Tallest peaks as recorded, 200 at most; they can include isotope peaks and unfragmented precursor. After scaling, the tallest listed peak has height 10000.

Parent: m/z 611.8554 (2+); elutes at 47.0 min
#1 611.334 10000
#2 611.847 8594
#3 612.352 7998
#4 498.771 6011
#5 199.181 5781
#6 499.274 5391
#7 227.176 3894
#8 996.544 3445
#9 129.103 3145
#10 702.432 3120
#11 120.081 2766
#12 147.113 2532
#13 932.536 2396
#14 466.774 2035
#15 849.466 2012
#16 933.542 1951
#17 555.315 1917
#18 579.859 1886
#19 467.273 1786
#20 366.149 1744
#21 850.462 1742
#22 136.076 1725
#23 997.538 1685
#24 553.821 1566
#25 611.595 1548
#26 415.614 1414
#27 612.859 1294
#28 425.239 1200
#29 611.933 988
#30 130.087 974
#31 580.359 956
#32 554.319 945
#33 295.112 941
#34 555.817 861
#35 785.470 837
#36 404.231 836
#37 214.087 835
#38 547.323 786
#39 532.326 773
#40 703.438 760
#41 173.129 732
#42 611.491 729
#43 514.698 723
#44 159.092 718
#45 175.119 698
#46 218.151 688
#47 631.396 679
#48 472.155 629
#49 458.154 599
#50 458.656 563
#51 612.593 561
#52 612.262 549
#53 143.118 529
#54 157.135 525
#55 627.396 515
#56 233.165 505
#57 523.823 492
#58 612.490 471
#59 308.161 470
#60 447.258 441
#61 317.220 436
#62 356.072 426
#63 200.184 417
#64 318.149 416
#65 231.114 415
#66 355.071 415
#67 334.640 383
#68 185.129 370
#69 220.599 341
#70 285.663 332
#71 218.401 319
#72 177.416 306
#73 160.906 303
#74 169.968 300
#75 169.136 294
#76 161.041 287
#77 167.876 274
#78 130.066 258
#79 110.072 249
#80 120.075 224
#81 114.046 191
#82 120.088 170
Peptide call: LLFM(+15.99)AVKWAK
Reliability: firm
Other contenders: nothing close
Modifications: oxidation on M4; Mass error: +1.5 ppm; Intensity explained: 55%; Cleavages seen: 9 of 9; Protein: Photoreceptor-specific nuclear receptor (NR2E3, Q9Y5X4); Species: Homo sapiens
Fragment matches: 120.081 is F immonium; 129.103 is y1-H2O; 130.087 is y1-NH3; 147.113 is y1; 159.092 is W immonium; 199.181 is a2; 200.184 is a2 iso1; 218.151 is y2; 227.176 is b2; 295.112 is internal FM(+15.99); 318.149 is internal M(+15.99)AV; 366.149 is internal FM(+15.99)A; 404.231 is y3; 425.239 is y7 2+; 466.774 is y8-CH4SO 2+; 467.273 is y8-CH4SO 2+ iso1; 498.771 is y8 2+; 499.274 is y8 2+ iso1; 532.326 is y4; 555.315 is y9 2+; 555.817 is y9 2+ iso1; 579.859 is prec-CH4SO 2+; 580.359 is prec-CH4SO 2+ iso1; 631.396 is y5; 702.432 is y6; 703.438 is y6 iso1; 785.470 is y7-CH4SO; 849.466 is y7; 850.462 is y7 iso1; 932.536 is y8-CH4SO; 933.542 is y8-CH4SO iso1; 996.544 is y8; 997.538 is y8 iso1

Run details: The biological material was derived from Homo sapiens. The digest was prepared with trypsin. Dissociation method: HCD.